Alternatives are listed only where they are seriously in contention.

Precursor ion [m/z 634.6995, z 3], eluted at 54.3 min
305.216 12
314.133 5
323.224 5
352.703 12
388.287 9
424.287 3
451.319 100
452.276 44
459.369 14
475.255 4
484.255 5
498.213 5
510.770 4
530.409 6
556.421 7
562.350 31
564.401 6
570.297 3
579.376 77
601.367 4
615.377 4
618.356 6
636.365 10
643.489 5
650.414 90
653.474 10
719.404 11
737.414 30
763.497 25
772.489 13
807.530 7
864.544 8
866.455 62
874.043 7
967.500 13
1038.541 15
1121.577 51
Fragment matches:
451.319  y1 +K(+304.21)
579.376  y2 +Q
650.414  y3 +A
763.497  y4 +L
864.544  y5 +T
452.276  b1 +(+304.21)-F
636.365  b3 +PS
737.414  b4 +T
866.455  b5 +E
967.500  b6 +T
1038.541  b7 +A
562.350  y2-NH3
618.356  b3-H2O
719.404  b4-H2O
1121.577  b8-H2O
424.287  a1
Call: (+304.21)-FPSTETATLAQK(+304.21)
ID confidence: 99%
Other candidates: none found
Mods: a TMTpro tag on the N-terminus and a TMTpro tag on K12
Chemical formula: C73[13C]14H142N16[15N]4O26
Monoisotopic mass: 1901.0755 Da
Matched intensity: 80%
Bond coverage: 10 of 11
Organism: Homo sapiens
Stretches of unproven order: P2-S3

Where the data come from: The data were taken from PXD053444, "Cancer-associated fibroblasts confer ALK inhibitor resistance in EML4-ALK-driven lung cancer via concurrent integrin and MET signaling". The origin of the sample is Homo sapiens. The sample: run type: fraction series; extract: whole proteome (no phospho-enrichment); tmt channels: vehicle (DMSO) or ALK inhibitor (AL1), monoculture or coculture with fibroblasts, 4 replicates each; fraction: 18. Protein digestion was performed with trypsin. Recorded on Q Exactive.